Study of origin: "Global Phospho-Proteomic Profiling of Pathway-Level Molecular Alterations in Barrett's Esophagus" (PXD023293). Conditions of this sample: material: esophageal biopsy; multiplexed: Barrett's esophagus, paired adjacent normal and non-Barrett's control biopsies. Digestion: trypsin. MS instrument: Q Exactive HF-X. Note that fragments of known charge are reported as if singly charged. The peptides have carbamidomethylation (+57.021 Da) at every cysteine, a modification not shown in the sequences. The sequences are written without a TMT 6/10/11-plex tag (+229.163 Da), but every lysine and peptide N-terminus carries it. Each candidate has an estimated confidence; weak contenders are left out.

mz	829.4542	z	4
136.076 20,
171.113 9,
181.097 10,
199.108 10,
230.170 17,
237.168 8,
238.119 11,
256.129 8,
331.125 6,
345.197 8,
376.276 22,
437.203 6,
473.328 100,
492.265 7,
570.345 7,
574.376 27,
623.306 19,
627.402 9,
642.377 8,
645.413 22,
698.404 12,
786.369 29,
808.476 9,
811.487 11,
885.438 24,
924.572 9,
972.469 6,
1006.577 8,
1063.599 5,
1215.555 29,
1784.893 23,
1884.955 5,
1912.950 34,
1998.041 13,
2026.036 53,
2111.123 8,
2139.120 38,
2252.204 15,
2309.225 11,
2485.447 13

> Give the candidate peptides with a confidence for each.
DFMYVSQDPKDQLLLGPTYATPK (0.99)

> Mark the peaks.
y2 = 473.328, b13 = 2026.036, b14 = 2139.120, b12 = 1912.950, b8 = 1215.555, b4 = 786.369, y3 = 574.376, b5 = 885.438, b11 = 1784.893, y4 = 645.413, y1 = 376.276, Y immonium = 136.076, b3 = 623.306, tag ion = 230.170, b15 = 2252.204, a13 = 1998.041, int. QDPK = 698.404, b16 = 2309.225, int. GPT-18 = 238.119, int. PKDQL = 811.487, int. PT-18 = 181.097, int. PT = 199.108, int. LG = 171.113, y4-18 = 627.402, y5 = 808.476, int. PKDQLL = 924.572, y7 = 1006.577, int. GPT = 256.129, y2^2+ = 237.168, b1 = 345.197, a14 = 2111.123, b2 = 492.265, int. DPK = 570.345, b6 = 972.469, int. SQD = 331.125, int. TYAT = 437.203, y8 = 1063.599, a12 = 1884.955